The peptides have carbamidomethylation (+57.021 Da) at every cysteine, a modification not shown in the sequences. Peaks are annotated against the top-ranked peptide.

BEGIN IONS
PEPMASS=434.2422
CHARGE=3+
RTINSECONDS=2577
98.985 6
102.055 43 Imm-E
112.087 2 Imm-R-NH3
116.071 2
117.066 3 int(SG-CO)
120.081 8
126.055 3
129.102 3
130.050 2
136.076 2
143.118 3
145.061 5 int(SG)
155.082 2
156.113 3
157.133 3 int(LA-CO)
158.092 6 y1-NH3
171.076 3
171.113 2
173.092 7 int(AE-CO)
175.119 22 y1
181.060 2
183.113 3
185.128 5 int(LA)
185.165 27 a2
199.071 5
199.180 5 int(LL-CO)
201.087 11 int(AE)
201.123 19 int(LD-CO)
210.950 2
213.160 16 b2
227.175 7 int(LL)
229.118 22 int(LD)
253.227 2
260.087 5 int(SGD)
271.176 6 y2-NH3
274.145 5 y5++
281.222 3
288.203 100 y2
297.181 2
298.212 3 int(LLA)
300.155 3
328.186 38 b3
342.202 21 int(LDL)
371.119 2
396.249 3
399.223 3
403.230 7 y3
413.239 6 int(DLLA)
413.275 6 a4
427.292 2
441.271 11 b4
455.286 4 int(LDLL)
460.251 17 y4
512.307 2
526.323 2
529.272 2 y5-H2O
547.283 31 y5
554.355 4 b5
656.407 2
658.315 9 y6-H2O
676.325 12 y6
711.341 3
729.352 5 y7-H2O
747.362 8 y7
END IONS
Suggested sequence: VLDLLAESGDLR [99%]
Modified residues: none
Monoisotopic mass: 1299.7034 Da
Mass error: +1.0 ppm
Explained intensity: 86%
Species: Aliivibrio salmonicida

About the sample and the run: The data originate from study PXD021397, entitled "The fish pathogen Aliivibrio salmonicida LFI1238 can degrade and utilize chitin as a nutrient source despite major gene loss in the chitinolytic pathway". This sample is of Aliivibrio salmonicida LFI1238 origin. Conditions of this sample: strain: LFI1238; medium: minimal medium with 1% beta-chitin as sole carbon source; time: mid-exponential phase. For digestion, trypsin was used. Spectra from Q Exactive, fragmentation method HCD.